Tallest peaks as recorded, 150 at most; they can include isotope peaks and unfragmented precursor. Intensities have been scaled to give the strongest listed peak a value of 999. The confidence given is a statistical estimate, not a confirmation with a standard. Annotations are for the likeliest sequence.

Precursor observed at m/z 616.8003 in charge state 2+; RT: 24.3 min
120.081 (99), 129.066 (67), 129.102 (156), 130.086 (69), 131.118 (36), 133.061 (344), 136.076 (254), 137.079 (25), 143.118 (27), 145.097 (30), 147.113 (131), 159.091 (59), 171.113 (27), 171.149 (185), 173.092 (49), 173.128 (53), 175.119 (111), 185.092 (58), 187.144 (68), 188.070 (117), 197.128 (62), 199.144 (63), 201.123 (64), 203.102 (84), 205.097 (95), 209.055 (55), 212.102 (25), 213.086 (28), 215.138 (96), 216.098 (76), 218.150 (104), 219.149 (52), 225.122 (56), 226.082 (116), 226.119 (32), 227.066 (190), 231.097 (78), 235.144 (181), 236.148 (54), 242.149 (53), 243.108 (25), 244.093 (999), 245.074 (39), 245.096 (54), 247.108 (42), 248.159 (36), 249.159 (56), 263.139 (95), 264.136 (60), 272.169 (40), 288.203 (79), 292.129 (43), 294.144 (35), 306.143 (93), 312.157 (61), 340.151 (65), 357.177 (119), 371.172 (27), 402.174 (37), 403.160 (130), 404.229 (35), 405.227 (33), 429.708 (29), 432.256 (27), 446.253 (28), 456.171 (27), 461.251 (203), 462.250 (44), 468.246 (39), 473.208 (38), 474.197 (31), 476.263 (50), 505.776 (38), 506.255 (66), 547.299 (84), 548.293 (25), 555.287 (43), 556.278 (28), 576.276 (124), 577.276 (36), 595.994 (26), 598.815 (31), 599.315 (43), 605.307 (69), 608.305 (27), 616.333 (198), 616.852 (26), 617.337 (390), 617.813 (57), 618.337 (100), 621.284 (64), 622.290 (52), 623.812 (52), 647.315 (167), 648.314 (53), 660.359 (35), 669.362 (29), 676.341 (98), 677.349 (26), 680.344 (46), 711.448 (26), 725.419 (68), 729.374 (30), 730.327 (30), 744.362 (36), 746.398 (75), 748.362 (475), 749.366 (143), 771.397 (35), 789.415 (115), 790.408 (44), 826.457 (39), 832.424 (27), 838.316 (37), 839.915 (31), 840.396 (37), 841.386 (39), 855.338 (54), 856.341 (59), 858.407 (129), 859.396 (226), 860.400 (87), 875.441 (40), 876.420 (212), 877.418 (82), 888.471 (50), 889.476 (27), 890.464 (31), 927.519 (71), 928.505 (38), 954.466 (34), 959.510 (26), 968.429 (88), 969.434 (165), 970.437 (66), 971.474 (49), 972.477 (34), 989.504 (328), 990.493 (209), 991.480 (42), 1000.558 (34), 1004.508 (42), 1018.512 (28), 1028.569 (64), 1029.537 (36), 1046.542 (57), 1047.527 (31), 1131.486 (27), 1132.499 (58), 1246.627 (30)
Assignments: {"129.102": "y1-H2O", "130.086": "y1-NH3", "145.097": "int. TA-CO", "147.113": "y1", "159.091": "imm W", "173.092": "int. TA", "201.123": "y2-NH3", "216.098": "a2", "218.150": "y2", "226.082": "b2-H2O", "227.066": "b2-NH3", "242.149": "int. QL", "244.093": "b2", "245.096": "b2 iso1", "340.151": "b3-NH3", "357.177": "b3", "404.229": "y3", "429.708": "y8-H2O 2+", "461.251": "y4", "462.250": "y4 iso1", "576.276": "y5", "577.276": "y5 iso1", "647.315": "y6", "648.314": "y6 iso1", "748.362": "y7", "749.366": "y7 iso1", "858.407": "y8-H2O", "859.396": "y8-NH3", "860.400": "y8-NH3 iso1", "876.420": "y8", "877.418": "y8 iso1", "989.504": "y9"}
Candidate peptides:
  DQLQTADGWAK: confident
PTMs: none | Order not fixed by the main ion series: D1-Q2

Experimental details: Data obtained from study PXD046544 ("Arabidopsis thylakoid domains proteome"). Sampled organism(s): Arabidopsis thaliana. The sample: strain: Col-0; genotype: wild type; material: thylakoid stroma lamellae fraction. Digestion was done with trypsin. Mass spectrometer Q Exactive, fragmentation HCD.